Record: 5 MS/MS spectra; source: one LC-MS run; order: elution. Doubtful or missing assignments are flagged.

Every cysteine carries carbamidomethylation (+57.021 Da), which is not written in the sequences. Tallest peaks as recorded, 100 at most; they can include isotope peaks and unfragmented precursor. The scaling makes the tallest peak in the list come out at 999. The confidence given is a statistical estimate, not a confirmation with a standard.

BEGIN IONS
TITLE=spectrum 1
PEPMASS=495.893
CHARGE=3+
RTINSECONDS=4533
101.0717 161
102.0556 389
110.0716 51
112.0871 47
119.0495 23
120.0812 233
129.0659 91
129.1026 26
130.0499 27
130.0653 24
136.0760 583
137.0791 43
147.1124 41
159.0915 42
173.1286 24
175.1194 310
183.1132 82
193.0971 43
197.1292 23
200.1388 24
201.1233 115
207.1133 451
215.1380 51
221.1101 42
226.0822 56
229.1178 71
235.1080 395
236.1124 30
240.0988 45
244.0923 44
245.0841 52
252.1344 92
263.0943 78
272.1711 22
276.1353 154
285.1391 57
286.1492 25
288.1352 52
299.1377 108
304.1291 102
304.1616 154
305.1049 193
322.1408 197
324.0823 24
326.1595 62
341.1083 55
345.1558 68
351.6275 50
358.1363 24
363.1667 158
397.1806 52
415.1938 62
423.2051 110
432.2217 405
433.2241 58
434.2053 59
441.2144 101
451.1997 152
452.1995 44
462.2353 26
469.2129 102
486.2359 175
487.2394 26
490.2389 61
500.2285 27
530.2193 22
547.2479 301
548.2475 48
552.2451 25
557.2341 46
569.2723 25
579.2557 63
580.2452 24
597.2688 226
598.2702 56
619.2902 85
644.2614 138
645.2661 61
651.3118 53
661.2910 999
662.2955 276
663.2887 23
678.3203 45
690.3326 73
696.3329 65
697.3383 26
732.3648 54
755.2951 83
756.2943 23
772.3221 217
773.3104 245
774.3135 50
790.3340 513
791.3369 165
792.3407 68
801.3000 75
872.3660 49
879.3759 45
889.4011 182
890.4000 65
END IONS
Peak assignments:
y5	661.29
imm. Y	136.08
y6	790.33
a2	207.11
y3	432.22
b2	235.11
imm. E	102.06
y1	175.12
y4	547.25
y5 13C	662.30
y6-NH3	773.31
imm. F	120.08
b5	597.27
y6-H2O	772.32
b3	322.14
y7	889.40
y6 13C	791.34
imm. Q	101.07
int(SFQ)	363.17
y2	304.16
int(FQ)	276.14
b4-H2O	451.20
y5-NH3	644.26
int(VE-CO)	201.12
b3-H2O	304.13
b4	469.21
a4	441.21
int(VE)	229.12
int(SFQ-H2O)	345.16
y6 13C2	792.34
b6	696.33
y7 13C	890.40
b5-H2O	579.26
y3-NH3	415.19
y5-NH3 13C	645.27
int(ASFQ)	434.21
y3 13C	433.22
int(EN-H2O)	226.08
b5 13C	598.27
y6-NH3 13C	774.31
y4 13C	548.25
imm. R-NH3	112.09
b6-H2O	678.32
b4-H2O 13C	452.20
int(EN)	244.09
imm. Y 13C	137.08
b2 13C	236.11
y8-H2O++	500.23
int(SFQV)	462.24
b6 13C	697.34
y2-H2O	286.15
a5	569.27
int(NDQ)	358.14
b5-NH3	580.25
y4-NH3	530.22
Possible peptides:
- YASFQVENDQER (secure, 99%)
PTMs: none
Bonds covered: 10 of 11
Source protein: Protein transport protein Sec24C (SEC24C, P53992)

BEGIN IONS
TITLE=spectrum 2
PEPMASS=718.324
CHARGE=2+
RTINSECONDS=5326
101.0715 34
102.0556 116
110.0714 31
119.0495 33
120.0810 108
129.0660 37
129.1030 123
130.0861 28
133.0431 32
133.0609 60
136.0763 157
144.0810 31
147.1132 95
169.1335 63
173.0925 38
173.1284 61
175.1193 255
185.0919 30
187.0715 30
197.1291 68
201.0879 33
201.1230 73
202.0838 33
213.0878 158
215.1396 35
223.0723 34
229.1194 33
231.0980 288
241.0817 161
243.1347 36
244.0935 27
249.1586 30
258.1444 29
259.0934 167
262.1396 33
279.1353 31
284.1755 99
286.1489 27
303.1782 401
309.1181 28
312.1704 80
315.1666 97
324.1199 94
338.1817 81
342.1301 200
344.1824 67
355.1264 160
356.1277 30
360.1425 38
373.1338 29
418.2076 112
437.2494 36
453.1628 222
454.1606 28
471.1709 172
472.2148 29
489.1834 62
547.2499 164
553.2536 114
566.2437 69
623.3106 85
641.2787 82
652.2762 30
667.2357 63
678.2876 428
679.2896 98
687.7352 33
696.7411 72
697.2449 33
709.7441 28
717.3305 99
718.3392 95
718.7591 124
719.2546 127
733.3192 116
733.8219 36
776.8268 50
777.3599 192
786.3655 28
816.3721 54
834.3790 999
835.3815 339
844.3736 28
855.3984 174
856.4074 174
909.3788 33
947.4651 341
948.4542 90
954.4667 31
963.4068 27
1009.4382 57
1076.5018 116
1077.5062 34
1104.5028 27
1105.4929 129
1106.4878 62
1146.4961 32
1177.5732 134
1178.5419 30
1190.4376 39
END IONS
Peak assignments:
y7	834.38
y5	678.29
y2	303.18
y8	947.47
y7 13C	835.38
a2	231.10
y1	175.12
b3-H2O	342.13
y6	777.36
b4-H2O	471.17
b2	259.09
y4	547.25
b2-H2O	241.08
int(EDQ-H2O)	355.13
y9	1076.50
a1	102.06
y3	418.21
y5 13C	679.29
b6-H2O	641.28
int(TEL)	344.18
b4	489.18
y7-H2O	816.37
b3	360.14
int(EL)	243.13
int(EL-CO)	215.14
imm. Q	101.07
y9 13C	1077.51
int(EDQ-H2O) 13C	356.13
int(EDQ)	373.13
y2-NH3	286.15
int(DQ)	244.09
Possible peptides:
- EETELGVMEDQR (secure, 99%)
PTMs: none
Bonds covered: 10 of 11
Source protein: Oxysterol-binding protein-related protein 10 (OSBPL10, Q9BXB5)

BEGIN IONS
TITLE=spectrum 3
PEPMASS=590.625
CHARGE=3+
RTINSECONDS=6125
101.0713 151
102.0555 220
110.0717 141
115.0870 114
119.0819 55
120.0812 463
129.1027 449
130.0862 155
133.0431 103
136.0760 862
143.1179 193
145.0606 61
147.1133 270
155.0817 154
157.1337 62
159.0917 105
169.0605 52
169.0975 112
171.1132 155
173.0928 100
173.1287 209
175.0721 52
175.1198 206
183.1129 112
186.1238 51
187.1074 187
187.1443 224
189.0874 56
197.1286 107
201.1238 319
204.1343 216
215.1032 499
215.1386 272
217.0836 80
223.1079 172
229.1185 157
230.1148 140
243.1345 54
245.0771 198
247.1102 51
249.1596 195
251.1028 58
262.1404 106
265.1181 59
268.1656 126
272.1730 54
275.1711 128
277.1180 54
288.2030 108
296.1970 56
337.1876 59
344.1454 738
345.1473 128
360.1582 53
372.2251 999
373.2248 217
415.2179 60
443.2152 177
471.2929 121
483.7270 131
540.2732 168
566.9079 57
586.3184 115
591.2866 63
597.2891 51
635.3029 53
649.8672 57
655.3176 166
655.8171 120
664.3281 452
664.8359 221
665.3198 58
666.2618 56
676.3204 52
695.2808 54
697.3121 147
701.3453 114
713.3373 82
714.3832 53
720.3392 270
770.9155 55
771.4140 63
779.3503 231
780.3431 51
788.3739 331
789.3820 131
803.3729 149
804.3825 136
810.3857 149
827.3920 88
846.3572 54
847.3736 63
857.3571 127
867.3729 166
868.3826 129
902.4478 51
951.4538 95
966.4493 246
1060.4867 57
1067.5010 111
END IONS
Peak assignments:
y4	372.23
b3	344.15
b2	215.10
y14++	664.33
y1-H2O	129.10
y8	788.37
y1	147.11
y14++ 13C	664.84
imm. E	102.06
y4 13C	373.22
y2	204.13
a2	187.11
b4	443.22
b5	540.27
y14-H2O++	655.32
y1-NH3	130.09
imm. Q	101.07
y8 13C	789.38
b3 13C	345.15
y3	275.17
int(PGL)	268.17
y5	471.29
y14-H2O++ 13C	655.82
y6	586.32
y7	701.35
y17-NH3++	827.39
a4	415.22
y11	1060.49
b6	597.29
y2-H2O	186.12
Possible peptides:
- VDEVPGLSGQSDDVPAGK (secure, 99%)
PTMs: none
Bonds covered: 14 of 17
Source protein: Breast carcinoma-amplified sequence 1 (BCAS1, O75363)

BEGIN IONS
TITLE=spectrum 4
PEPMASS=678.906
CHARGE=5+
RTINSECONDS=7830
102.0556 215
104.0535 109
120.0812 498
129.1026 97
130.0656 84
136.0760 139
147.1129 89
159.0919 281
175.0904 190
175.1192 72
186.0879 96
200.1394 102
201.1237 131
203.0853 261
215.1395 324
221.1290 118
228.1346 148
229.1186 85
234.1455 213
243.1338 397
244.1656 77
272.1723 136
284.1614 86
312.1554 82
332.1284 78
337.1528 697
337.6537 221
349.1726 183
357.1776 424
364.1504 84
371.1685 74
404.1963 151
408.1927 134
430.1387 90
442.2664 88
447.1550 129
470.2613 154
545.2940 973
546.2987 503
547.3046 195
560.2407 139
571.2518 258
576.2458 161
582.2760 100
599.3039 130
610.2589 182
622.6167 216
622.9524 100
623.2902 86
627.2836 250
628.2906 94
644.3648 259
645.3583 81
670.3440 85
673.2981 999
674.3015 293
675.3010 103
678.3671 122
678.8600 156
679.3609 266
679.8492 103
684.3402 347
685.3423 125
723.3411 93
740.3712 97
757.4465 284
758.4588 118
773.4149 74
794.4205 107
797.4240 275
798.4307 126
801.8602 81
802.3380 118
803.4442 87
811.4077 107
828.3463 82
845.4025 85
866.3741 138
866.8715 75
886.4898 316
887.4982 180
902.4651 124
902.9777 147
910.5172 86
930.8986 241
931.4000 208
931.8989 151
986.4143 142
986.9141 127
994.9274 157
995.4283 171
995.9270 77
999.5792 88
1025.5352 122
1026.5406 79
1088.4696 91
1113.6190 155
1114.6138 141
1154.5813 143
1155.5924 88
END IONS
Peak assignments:
y6	673.30
y6++	337.15
imm. F	120.08
y6 13C	674.30
imm. W	159.09
b8	627.28
y17++	930.90
y6++ 13C	337.65
imm. E	102.06
y17++ 13C	931.40
b8-NH3	610.26
y18++ 13C	995.43
y5	576.25
y18++	994.93
y17++ 13C2	931.90
y3	404.20
y18-NH3++	986.41
y16++	866.37
y18-NH3++ 13C	986.91
y7	802.34
b10	811.41
y6 13C2	675.30
b9	740.37
y1-H2O	129.10
b8 13C	628.29
b9-NH3	723.34
int(PGDC)	430.14
y1	147.11
y15++	801.86
y18++ 13C2	995.93
y2	244.17
y16++ 13C	866.87
b5	371.17
Possible peptides:
- GGGQAANALAFGNSWQEETRPGCGATEPGDCPK (secure, 98%)
PTMs: only the fixed ones
Bonds covered: 14 of 32
Source protein: IgGFc-binding protein (FCGBP, Q9Y6R7)
Probably co-isolated: MAEDLILYCTK (2+, m/z 678.83): b2 203.09, b3 332.13, y3 408.19, b4 447.16, b5 560.24, y4 571.25, y5 684.34, y6 797.42, y8 1025.54, y9 1154.58

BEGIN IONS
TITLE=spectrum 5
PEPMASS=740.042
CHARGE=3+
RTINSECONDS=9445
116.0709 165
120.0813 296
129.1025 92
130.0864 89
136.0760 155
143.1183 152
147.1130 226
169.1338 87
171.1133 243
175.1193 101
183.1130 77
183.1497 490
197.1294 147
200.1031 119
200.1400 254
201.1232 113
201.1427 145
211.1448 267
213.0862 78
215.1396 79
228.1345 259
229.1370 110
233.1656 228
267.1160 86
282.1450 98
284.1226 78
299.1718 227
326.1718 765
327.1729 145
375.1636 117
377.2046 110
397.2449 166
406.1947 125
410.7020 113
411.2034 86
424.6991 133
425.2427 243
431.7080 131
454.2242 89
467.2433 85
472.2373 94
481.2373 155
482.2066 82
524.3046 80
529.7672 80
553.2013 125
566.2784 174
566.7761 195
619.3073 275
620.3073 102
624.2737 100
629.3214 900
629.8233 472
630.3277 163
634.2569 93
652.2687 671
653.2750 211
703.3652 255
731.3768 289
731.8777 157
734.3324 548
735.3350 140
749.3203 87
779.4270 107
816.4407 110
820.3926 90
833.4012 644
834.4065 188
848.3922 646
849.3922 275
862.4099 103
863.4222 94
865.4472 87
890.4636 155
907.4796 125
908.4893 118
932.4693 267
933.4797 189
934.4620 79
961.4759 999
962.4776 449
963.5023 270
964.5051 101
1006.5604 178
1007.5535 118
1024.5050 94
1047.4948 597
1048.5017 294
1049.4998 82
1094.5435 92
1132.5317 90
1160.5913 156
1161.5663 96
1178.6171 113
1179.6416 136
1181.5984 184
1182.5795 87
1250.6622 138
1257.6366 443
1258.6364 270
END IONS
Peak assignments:
b9	961.48
y11++	629.32
int(PLD)	326.17
b6	652.27
b8	848.39
y7	833.40
y9	1047.49
y6	734.33
int(IP-CO)	183.15
y11++ 13C	629.82
b9 13C	962.48
y11	1257.64
y9 13C	1048.50
b8 13C	849.39
y5	619.31
y11 13C	1258.64
int(IP)	211.14
y8	932.47
int(PLDV)	425.24
y1	147.11
b6 13C	653.28
a9	933.48
y7 13C	834.41
y11++ 13C2	630.33
y10	1160.59
b9++	481.24
int(VP)	197.13
int(PLD) 13C	327.17
y6 13C	735.34
b8++	424.70
b5	553.20
b7++	375.16
y3	377.20
y5 13C	620.31
a6	624.27
b9-H2O++	472.24
b6-H2O	634.26
y1-H2O	129.10
a8	820.39
y1-NH3	130.09
int(VP-CO)	169.13
b7	749.32
y9 13C2	1049.50
int(PLDVV)	524.30
b10++	529.77
Possible peptides:
- GN[+0.9840]QHDVPVIPLDVVDNQTEK (favoured, 70%)
- GNQ[+0.9840]HDVPVIPLDVVDNQTEK (outside chance, 30%)
Too few site-determining ions to place the modification firmly.
Source protein: Caspase-6 (CASP6, P55212)

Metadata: Taxon: Homo sapiens. Sample details: material: colorectal tissue, microdissected cells (FFPE); clinical group: adenoma. Digestion protease: trypsin. The data were collected using HCD fragmentation.